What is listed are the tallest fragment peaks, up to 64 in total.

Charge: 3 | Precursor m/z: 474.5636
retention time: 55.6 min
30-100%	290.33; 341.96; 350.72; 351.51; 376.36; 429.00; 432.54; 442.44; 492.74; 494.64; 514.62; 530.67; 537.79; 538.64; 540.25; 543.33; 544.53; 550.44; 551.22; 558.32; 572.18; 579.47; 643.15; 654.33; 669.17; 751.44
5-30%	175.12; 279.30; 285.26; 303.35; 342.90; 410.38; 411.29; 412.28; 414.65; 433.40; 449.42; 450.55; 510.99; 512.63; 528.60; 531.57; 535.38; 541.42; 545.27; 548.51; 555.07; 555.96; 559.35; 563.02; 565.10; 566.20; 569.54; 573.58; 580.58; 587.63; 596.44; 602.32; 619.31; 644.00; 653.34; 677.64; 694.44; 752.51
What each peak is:
y1: 175.12
y2: 303.35
y3: 432.54
y4: 579.47
y5: 694.44
y6: 751.44
y6^2: 376.36
y10^2: 569.54
y11^2: 643.15
b2: 285.26
b5: 558.32
y3 isotope: 433.40
b5 isotope: 559.35
y6 isotope: 752.51
Top hit: HFDASIGDFEKR
Posterior probability: 99%
Modifications: none | Calculated mass: 1420.6735 Da | Matched intensity: 23% | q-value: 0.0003 | Source protein: tRNA 2-thiolation protein NcsA (ncsA, D4GSH6) | Protein's organism: Haloferax volcanii | Order not shown by the fragments: D3-S5

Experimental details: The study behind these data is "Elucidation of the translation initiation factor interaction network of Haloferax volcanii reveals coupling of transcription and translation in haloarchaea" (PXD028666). The sample originates from Haloferax volcanii. The sample: material: cytoplasmic extract, nickel affinity eluate; extract: His6-tag co-affinity isolation, tryptic digest. The protease here was trypsin. The spectra come from LTQ Orbitrap Velos, and fragmentation was by CID. Low-resolution MS/MS; allow 0.5 m/z on fragment masses.